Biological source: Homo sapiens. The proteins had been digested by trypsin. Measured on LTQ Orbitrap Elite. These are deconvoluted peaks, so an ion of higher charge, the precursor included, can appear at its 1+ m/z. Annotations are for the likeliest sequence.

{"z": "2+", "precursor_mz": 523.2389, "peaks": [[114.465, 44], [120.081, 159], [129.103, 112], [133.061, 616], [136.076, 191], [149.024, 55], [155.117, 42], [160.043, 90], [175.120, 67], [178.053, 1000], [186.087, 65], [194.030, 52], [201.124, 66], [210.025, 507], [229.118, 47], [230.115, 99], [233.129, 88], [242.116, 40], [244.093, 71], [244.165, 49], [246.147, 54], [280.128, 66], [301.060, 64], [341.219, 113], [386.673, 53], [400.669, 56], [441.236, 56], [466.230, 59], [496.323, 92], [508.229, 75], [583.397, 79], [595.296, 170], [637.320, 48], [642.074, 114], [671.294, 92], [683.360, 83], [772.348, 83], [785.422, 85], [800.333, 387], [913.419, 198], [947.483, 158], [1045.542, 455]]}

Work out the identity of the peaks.
y1 (133.061), immonium Y (136.076), b2 (186.087), y2-NH3 (229.118), y2 (246.147), b7++ (400.669), b5 (508.229), b6 (671.294), b7 (800.333), b8 (913.419)

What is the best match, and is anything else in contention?
* GQGHQYELN: 99%

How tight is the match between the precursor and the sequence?
The m/z should be 523.2385 in theory, so the error is +0.7 ppm.

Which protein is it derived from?
E3 SUMO-protein ligase CBX4 (CBX4, O00257), residues 115 to 123.

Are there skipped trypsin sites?
The peptide contains none.

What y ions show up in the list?
y1 and y2.